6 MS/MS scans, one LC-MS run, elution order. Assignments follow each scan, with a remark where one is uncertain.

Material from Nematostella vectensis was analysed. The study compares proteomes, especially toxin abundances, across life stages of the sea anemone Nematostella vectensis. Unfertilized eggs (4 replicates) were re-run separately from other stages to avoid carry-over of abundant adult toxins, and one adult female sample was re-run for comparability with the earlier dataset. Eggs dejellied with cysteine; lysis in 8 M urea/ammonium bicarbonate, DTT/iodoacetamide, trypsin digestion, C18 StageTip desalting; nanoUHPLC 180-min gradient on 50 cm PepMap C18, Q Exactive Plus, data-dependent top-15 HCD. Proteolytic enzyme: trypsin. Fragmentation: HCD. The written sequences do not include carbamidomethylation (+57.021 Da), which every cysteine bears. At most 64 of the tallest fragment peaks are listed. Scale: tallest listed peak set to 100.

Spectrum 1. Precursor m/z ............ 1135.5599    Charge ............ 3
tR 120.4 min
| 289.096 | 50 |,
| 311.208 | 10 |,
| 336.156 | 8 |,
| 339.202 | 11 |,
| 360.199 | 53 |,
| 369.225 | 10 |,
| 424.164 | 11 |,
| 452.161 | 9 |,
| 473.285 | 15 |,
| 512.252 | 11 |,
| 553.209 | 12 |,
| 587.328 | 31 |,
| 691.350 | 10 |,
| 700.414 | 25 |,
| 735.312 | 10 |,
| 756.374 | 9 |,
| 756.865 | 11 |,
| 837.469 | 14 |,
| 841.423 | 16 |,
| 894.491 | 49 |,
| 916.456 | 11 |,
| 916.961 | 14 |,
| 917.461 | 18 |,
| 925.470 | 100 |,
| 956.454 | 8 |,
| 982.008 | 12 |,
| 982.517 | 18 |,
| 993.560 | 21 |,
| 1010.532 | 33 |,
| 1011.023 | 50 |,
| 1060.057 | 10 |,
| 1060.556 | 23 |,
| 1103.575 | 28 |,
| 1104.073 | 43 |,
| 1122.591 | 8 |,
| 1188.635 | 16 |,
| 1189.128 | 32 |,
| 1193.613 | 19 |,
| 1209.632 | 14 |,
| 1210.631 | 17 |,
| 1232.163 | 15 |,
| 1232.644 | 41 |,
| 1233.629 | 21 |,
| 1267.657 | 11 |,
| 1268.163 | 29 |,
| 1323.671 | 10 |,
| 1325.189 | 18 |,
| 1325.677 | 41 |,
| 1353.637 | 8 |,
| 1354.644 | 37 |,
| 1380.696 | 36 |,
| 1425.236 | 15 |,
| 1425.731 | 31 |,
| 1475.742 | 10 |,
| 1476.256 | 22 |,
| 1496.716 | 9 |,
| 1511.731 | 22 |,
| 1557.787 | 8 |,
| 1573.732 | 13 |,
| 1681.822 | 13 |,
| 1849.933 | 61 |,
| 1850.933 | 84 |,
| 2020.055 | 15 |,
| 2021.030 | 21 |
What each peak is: 289.10 -> b3; 336.16 -> int(AYT); 339.20 -> int(GLPA); 360.20 -> y4; 424.16 -> a4; 452.16 -> b4; 473.29 -> y5; 553.21 -> b5; 587.33 -> y6; 700.41 -> y7; 735.31 -> b7-18; 756.37 -> y15^2; 837.47 -> y8; 841.42 -> y17^2; 894.49 -> y9; 916.46 -> y19-18^2; 916.96 -> y19-17^2; 917.46 -> y19-17^2 isotope; 925.47 -> y19^2; 982.01 -> y20^2; 982.52 -> y20^2 isotope; 993.56 -> y10; 1010.53 -> y21^2; 1060.06 -> y22^2; 1060.56 -> y22^2 isotope; 1103.58 -> y23^2; 1104.07 -> y23^2 isotope; 1122.59 -> y11; 1188.64 -> y25^2; 1189.13 -> y25^2 isotope; 1209.63 -> y12; 1210.63 -> y12 isotope; 1267.66 -> y27^2; 1268.16 -> y27^2 isotope; 1323.67 -> y13; 1325.19 -> y28^2; 1380.70 -> y14; 1425.24 -> y30^2; 1425.73 -> y30^2 isotope; 1475.74 -> y31^2; 1511.73 -> y15; 1681.82 -> y17; 1849.93 -> y19; 1850.93 -> y19 isotope; 2020.06 -> y21
Likeliest peptide: GCAYTSLDASGLSVGLPAGLMGNSEVGHLNIGAGR via the M+3 peak (confidence 99%)
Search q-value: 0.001; Observed mass: 3403.658 Da (M+3 peak); Residues the ladder does not order: G1-A3, S6-L7, A9-S10, G11-L12, P17-A18, G19-L20, G32-R35

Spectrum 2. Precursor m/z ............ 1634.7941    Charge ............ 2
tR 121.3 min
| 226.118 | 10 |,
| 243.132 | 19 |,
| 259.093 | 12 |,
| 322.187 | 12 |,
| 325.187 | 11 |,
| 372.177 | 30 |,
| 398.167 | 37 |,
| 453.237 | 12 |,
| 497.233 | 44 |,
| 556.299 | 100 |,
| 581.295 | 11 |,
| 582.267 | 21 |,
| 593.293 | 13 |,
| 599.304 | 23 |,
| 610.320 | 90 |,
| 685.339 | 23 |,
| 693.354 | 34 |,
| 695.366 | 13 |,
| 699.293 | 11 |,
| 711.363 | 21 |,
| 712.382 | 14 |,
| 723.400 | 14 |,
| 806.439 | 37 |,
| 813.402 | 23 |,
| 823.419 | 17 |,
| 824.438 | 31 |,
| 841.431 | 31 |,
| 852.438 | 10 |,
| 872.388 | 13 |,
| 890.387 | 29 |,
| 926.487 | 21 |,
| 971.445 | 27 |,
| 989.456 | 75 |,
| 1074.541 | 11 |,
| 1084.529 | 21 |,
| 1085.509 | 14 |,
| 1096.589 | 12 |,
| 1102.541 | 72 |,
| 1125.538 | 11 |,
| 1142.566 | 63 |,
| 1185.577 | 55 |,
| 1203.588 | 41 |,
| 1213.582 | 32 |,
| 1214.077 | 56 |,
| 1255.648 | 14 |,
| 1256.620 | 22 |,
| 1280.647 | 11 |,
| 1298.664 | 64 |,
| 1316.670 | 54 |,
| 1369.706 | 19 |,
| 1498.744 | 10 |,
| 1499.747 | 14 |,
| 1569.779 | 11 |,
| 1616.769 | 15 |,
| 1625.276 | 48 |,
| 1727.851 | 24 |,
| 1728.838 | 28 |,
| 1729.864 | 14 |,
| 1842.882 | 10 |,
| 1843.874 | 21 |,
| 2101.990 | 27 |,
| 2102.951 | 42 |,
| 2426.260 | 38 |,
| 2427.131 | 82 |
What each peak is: 322.19 -> y2; 325.19 -> int(PQV); 372.18 -> int(LEE); 453.24 -> b4-17; 556.30 -> y4; 581.30 -> b5-18; 599.30 -> b5; 685.34 -> y5; 695.37 -> b6-17; 712.38 -> b6; 813.40 -> y6; 823.42 -> b7-18; 841.43 -> b7; 926.49 -> y7; 1096.59 -> y9; 1213.58 -> y22^2; 1214.08 -> y22^2 isotope; 1256.62 -> y10; 1369.71 -> y11; 1498.74 -> y12; 1499.75 -> y12 isotope; 1569.78 -> y13; 1625.28 -> precursor-17^2; 1727.85 -> y15; 1842.88 -> y16; 1843.87 -> y16 isotope
Likeliest peptide: QVLEELEPQVGSDDSAAELCGLLQEPHFR via the M+2 peak (confidence 55%) / QVLEELEPQ[Deamidated]VGSDDSAAELCGLLQEPHFR via the M+1 peak (confidence 45%)
Deamidation and a 13C precursor both add about 1 Da.
Species: Nematostella vectensis; Observed mass: 3267.574 Da (M+2 peak)

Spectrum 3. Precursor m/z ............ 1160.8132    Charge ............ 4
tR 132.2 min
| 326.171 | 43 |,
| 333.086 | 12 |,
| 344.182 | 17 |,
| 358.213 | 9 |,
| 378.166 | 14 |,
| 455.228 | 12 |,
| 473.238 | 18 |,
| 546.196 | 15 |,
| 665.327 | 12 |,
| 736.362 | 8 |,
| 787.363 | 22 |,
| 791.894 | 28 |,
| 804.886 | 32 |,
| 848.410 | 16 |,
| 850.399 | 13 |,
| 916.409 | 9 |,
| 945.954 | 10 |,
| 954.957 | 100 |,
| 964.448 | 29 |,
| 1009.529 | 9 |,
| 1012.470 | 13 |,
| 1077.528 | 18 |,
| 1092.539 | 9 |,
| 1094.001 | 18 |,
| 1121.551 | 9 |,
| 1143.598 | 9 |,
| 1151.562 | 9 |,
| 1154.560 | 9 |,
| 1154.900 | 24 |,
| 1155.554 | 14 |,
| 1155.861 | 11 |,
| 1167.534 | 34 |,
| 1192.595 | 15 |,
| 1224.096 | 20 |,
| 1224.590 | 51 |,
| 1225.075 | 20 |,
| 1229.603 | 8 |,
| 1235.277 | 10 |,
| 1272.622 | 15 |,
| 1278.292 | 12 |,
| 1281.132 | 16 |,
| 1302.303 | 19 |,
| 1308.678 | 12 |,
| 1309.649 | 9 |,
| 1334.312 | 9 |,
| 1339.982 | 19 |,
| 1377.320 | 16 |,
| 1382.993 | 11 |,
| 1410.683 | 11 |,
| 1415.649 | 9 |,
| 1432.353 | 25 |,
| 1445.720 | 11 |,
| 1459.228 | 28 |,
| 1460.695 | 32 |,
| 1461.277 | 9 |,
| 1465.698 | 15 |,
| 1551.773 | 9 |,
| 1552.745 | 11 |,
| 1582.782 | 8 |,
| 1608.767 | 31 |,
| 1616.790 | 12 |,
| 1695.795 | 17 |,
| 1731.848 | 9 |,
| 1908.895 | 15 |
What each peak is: 326.17 -> b3-18; 344.18 -> b3; 358.21 -> int(PFL); 378.17 -> int(TFE); 473.24 -> b4-18; 787.36 -> b7-18; 791.89 -> y13^2; 916.41 -> b8-18; 945.95 -> y16-18^2; 954.96 -> y16^2; 1012.47 -> y17^2; 1094.00 -> y18^2; 1154.56 -> y29^3; 1154.90 -> y29^3 isotope; 1155.55 -> precursor-18^4; 1167.53 -> y19^2; 1235.28 -> y31^3; 1278.29 -> y32^3; 1308.68 -> y11; 1339.98 -> y34^3; 1382.99 -> y35^3; 1410.68 -> y23^2; 1445.72 -> y12; 1459.23 -> y24^2; 1465.70 -> y37^3; 1551.77 -> y26^2; 1582.78 -> y13; 1908.90 -> y16
Likeliest peptide: EITFENAEELTEEGKPFLLLFYDPNDHHSIEEFKEEVAK via the M+3 peak (confidence 90%)
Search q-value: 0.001; Species: Nematostella vectensis; Observed mass: 4639.224 Da (M+3 peak); Residues the ladder does not order: E1-I2, N6-A7, E9-L10, T11-E13, G14-K15, F17-L20, P24-D26, S29-K39

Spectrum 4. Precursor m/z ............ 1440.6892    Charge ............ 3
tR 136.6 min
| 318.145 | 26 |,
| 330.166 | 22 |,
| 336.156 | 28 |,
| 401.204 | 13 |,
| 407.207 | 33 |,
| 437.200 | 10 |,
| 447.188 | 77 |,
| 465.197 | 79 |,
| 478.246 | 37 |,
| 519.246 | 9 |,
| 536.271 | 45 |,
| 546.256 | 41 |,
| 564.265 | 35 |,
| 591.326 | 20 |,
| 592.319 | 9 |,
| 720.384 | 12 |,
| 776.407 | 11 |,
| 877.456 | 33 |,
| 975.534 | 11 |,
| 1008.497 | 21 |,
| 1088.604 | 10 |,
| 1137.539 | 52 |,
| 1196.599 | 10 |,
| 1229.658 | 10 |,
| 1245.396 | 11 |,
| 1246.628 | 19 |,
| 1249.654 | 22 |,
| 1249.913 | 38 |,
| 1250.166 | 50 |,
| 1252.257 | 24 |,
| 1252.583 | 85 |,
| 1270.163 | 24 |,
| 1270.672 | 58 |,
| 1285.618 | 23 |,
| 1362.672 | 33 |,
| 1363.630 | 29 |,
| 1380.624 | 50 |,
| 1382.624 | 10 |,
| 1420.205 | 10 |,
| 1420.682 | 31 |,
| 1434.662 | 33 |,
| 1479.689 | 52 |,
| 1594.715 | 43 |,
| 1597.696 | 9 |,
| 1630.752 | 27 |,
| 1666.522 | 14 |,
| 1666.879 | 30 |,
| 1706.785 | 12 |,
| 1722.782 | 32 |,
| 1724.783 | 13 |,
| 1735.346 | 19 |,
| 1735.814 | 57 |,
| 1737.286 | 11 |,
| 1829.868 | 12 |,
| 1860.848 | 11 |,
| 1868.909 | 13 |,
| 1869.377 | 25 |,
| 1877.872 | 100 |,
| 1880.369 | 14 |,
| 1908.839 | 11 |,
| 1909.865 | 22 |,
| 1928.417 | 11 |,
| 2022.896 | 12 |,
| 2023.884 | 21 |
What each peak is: 318.15 -> b3-18; 330.17 -> int(TEV); 336.16 -> b3; 407.21 -> y3; 437.20 -> a4; 447.19 -> b4-18; 465.20 -> b4; 478.25 -> y4; 536.27 -> a5; 546.26 -> b5-18; 564.27 -> b5; 591.33 -> y5; 776.41 -> y7; 877.46 -> y8; 1008.50 -> y9; 1137.54 -> y10; 1196.60 -> b11; 1252.58 -> y11; 1362.67 -> b24^2; 1380.62 -> y12; 1479.69 -> y13; 1594.72 -> y14; 1722.78 -> y15; 1735.35 -> y30^2; 1868.91 -> y33-18^2; 1869.38 -> y33-17^2; 1877.87 -> y33^2; 1908.84 -> y16; 2022.90 -> y17; 2023.88 -> y17 isotope
Likeliest peptide: AYTEVPSTPLHTAAVLKEEEENWQDVQDEMTNALATMR via the M+2 peak (confidence 75%) / AYTEVPSTPLHTAAVLKEEEEN[Deamidated]WQDVQDEMTNALATMR via the M+1 peak (confidence 20%)
Deamidation and a 13C precursor both add about 1 Da.
Species: Nematostella vectensis; Observed mass: 4319.046 Da (M+2 peak)

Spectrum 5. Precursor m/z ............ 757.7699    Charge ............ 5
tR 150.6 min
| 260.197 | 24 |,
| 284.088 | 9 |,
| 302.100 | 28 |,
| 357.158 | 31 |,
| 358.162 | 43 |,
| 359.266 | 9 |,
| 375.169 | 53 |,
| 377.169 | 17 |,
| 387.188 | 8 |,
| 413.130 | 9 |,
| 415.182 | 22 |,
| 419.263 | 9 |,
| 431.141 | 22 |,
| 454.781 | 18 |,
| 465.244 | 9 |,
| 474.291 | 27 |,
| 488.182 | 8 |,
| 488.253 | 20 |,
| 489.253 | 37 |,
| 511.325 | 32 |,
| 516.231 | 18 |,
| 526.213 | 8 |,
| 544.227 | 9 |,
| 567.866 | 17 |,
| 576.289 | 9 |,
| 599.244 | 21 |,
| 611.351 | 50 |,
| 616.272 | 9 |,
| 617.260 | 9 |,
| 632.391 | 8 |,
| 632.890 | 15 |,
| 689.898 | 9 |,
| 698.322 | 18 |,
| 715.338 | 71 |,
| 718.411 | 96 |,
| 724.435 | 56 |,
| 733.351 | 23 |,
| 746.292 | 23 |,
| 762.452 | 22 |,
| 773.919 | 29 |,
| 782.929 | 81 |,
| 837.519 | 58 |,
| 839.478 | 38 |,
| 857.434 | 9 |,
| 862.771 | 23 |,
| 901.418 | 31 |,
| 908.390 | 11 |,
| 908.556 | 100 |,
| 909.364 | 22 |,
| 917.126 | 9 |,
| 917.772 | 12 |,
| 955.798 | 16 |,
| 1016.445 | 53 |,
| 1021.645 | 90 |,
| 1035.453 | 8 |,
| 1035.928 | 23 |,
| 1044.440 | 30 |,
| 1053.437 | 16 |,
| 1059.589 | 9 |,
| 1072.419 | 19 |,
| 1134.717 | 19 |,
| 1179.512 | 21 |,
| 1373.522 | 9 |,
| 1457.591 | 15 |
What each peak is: 260.20 -> y2; 284.09 -> int(EGD-18); 302.10 -> int(EGD); 358.16 -> int(DEI); 359.27 -> y3; 387.19 -> int(SGEI); 415.18 -> int(IEGD); 419.26 -> y7^2; 431.14 -> int(EGDE); 454.78 -> y8^2; 465.24 -> int(LHDV); 474.29 -> y4; 488.18 -> b4-18; 511.33 -> y9^2; 567.87 -> y10^2; 611.35 -> y5; 616.27 -> b5-18; 617.26 -> b5-17; 632.39 -> y11^2; 632.89 -> y11^2 isotope; 689.90 -> y12^2; 715.34 -> b6-18; 718.41 -> y13^2; 724.44 -> y6; 733.35 -> b6; 773.92 -> y14-18^2; 782.93 -> y14^2; 837.52 -> y7; 839.48 -> y15^2; 862.77 -> y23^3; 901.42 -> b7-18; 908.39 -> b14-17^2; 908.56 -> y8; 917.13 -> y24^3; 1016.45 -> b8-18; 1021.65 -> y9; 1044.44 -> b17-18^2; 1053.44 -> b17^2; 1134.72 -> y10; 1179.51 -> b9-18; 1457.59 -> b11-18
Likeliest peptide: EDFNKVWDYYDKDNSGEIEGDEILALLHDVLK via the M+2 peak (confidence 99%)
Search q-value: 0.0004; Species: Nematostella vectensis; Observed mass: 3783.813 Da (M+2 peak); Residues the ladder does not order: E1-V6, W7-D8, Y10-E17, L31-K32

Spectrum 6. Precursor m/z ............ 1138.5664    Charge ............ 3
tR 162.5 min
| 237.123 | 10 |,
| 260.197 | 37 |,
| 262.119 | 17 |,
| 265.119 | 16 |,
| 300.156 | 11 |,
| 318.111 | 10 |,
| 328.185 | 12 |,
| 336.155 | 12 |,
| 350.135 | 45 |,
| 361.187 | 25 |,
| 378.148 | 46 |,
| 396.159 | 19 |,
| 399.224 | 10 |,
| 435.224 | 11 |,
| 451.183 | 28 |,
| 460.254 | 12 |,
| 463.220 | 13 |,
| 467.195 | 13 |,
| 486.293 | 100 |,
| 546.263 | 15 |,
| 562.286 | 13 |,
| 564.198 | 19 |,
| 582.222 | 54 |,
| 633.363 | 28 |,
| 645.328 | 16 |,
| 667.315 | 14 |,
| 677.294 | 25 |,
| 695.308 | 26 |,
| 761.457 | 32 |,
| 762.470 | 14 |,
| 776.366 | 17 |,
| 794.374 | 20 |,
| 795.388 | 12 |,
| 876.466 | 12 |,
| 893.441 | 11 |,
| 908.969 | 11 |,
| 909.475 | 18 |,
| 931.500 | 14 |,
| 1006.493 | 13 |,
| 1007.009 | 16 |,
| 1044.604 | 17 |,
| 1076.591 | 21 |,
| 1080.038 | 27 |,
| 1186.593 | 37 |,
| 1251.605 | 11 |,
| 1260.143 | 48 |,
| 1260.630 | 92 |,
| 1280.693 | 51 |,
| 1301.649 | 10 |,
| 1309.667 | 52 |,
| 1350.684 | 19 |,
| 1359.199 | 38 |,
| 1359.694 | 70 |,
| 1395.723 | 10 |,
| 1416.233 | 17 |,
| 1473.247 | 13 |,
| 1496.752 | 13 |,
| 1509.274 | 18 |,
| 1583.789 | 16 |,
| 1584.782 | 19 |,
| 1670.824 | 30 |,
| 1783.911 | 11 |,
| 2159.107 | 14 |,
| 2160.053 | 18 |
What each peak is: 237.12 -> int(TY-28); 260.20 -> y2; 262.12 -> int(FN); 265.12 -> int(TY); 300.16 -> int(ADI); 328.19 -> int(DIV); 336.16 -> int(TYA); 350.14 -> int(YAD); 361.19 -> int(VFN); 378.15 -> b3-18; 396.16 -> b3; 399.22 -> int(ADIV); 451.18 -> int(TYAD); 460.25 -> int(VVFN); 463.22 -> int(YADI); 467.20 -> b4; 486.29 -> y4; 582.22 -> b5; 633.36 -> y5; 667.32 -> a6; 677.29 -> b6-18; 695.31 -> b6; 761.46 -> y6; 776.37 -> b7-18; 794.37 -> b7; 893.44 -> b8; 1006.49 -> y18^2; 1076.59 -> y9; 1080.04 -> y19^2; 1186.59 -> y21^2; 1251.61 -> y22-17^2; 1260.14 -> y22^2; 1280.69 -> y11; 1309.67 -> y23^2; 1350.68 -> y24-17^2; 1359.20 -> y24^2; 1359.69 -> y24^2 isotope; 1395.72 -> y12; 1473.25 -> y26^2; 1496.75 -> y13; 1583.79 -> y14; 1584.78 -> y14 isotope; 1670.82 -> y15; 1783.91 -> y16
Likeliest peptide: MTYADIVVFNVFNNLSSTDGFSLDKFPEIK via the M+2 peak (confidence 99%)
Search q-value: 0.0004; Species: Nematostella vectensis; Observed mass: 3412.677 Da (M+2 peak); Residues the ladder does not order: M1-Y3, N10-V11, G20-F21, S22-D24, P27-E28, I29-K30